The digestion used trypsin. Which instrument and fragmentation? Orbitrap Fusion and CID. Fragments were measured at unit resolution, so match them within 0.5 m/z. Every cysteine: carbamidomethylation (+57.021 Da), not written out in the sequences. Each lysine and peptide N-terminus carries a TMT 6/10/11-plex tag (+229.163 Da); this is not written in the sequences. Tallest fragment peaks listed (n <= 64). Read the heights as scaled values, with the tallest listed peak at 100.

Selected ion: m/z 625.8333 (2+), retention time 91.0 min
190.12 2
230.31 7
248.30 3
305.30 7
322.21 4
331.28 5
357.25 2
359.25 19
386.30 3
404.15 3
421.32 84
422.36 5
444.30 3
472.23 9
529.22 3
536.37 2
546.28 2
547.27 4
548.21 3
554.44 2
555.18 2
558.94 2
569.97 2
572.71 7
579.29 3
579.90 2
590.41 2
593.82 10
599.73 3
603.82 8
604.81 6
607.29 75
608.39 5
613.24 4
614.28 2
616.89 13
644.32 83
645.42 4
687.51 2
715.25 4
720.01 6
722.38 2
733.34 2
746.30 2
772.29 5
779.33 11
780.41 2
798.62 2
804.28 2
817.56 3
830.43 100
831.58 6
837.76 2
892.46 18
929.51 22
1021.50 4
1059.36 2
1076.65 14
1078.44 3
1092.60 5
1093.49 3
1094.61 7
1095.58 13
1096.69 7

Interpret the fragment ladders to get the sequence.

Given a precursor m/z of 625.8333 and a charge of 2+, the neutral mass equals 1249.652 Da.

y ions in order from the C-terminus, measured from water plus a proton (19.018):
y2 322.21: +303.19 = tentatively F + R, or M(+15.99) + R, order unknown
y3 421.32: +99.11 = V
y4 536.37: +115.05 = D
y5 607.29: +70.92 = A
y6 722.38: +115.09 = D
y7 779.33: +56.95 = G
y8 892.46: +113.13 = L/I
Final y -> MH+: 358.20 = E with the terminal +229.16

b ions in order from the N-terminus, measured from a proton (1.007):
b1 359.25: +358.24 = E with the terminal +229.16
b2 472.23: +112.98 = L/I
b3 529.22: +56.99 = G
b4 644.32: +115.10 = D
b? 830.43: +186.11 = tentatively W, or A + D, or E + G, or S + V, order unknown
b? 929.51: +99.08 = V
b? 1076.65: +147.14 = F
(MH+ - H2O) less the final b ion: 156.00 = R

This spectrum was matched to EIGDADVFR, which has a computed mass of 1249.651 Da. Telling L from I takes more than these masses.

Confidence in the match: 0.99
Assigned peaks:
ion	m/z
y2	322.21
a1	331.28
b1	359.25
y3-NH3	404.15
y3	421.32
y3 isotope	422.36
a2	444.30
b2	472.23
b3	529.22
y4	536.37
y5-NH3	590.41
y5	607.29
y5 isotope	608.39
precursor-H2O++	616.89
b4	644.32
b4 isotope	645.42
y6	722.38
y7	779.33
y7 isotope	780.41
b6	830.43
b6 isotope	831.58
y8	892.46
b7	929.51
b8	1076.65